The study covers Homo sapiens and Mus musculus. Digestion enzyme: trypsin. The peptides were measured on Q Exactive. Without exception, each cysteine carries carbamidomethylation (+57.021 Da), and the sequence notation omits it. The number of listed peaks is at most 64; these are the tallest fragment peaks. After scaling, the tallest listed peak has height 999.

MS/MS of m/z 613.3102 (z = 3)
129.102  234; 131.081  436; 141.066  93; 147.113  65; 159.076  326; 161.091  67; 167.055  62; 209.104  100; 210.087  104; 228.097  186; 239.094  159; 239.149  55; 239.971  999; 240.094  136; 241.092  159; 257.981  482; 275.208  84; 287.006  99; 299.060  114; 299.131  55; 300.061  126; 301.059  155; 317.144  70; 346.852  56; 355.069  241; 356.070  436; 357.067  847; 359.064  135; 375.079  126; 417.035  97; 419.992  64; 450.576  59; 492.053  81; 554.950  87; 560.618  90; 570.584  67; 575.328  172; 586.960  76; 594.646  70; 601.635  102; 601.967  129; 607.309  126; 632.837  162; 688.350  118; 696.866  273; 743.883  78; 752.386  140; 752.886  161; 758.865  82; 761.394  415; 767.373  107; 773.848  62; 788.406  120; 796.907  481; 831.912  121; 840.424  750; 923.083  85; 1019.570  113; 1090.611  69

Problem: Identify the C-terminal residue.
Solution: Residue: lysine (K).

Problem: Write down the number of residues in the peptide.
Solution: 16 residues long.

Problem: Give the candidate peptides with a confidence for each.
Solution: GTSAEQDNRFSNKQKK
Probability: 99%
Other candidates: n/a

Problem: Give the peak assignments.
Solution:
- y_1-H2O, 129.102
- a_2, 131.081
- b_2-H2O, 141.066
- y_1, 147.113
- b_2, 159.076
- b_3-H2O, 228.097
- y_2, 275.208
- b_4-H2O, 299.131
- b_4, 317.144
- y_14³⁺, 560.618
- y_9²⁺, 575.328
- parent-H2O³⁺, 607.309
- y_10²⁺, 632.837
- y_11-NH3²⁺, 688.350
- y_11²⁺, 696.866
- y_12-H2O²⁺, 752.386
- y_12-NH3²⁺, 752.886
- y_12²⁺, 761.394
- b_14-NH3²⁺, 773.848
- y_13-NH3²⁺, 788.406
- y_13²⁺, 796.907
- y_14-NH3²⁺, 831.912
- y_14²⁺, 840.424